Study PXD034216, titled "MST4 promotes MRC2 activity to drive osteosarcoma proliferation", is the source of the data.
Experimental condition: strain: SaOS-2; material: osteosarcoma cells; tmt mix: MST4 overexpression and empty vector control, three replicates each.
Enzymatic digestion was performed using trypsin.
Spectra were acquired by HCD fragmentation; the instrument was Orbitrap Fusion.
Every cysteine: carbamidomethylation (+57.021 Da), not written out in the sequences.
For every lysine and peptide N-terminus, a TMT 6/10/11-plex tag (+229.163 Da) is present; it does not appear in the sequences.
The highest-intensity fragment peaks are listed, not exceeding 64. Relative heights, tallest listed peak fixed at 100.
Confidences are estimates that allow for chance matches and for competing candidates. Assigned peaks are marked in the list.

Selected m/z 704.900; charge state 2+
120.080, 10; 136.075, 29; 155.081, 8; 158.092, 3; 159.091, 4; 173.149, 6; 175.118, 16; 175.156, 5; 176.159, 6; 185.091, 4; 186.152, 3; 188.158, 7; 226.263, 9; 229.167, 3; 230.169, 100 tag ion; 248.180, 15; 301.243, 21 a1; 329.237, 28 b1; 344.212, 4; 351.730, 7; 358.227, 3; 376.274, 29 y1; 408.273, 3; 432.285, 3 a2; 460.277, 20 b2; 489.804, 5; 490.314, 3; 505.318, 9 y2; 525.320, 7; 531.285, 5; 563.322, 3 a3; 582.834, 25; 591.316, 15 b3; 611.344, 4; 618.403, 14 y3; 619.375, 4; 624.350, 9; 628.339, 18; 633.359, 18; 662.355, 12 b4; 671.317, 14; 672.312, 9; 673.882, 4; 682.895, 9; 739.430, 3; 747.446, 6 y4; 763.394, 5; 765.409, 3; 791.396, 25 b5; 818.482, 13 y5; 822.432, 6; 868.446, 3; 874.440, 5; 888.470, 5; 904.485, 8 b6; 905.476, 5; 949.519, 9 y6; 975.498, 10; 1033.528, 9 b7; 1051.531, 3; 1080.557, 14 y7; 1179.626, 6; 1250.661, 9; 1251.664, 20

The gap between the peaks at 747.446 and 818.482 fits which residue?
gap=71.036; residue=alanine (A); residue mass=71.037

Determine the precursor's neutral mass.
In daltons, 1407.785, from (m/z − 1.00728) × 2.

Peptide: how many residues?
8 residues in total.

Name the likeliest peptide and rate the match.
VMMAELEK - 0.99

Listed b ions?
b1, b2, b3, b4, b5, b6 and b7.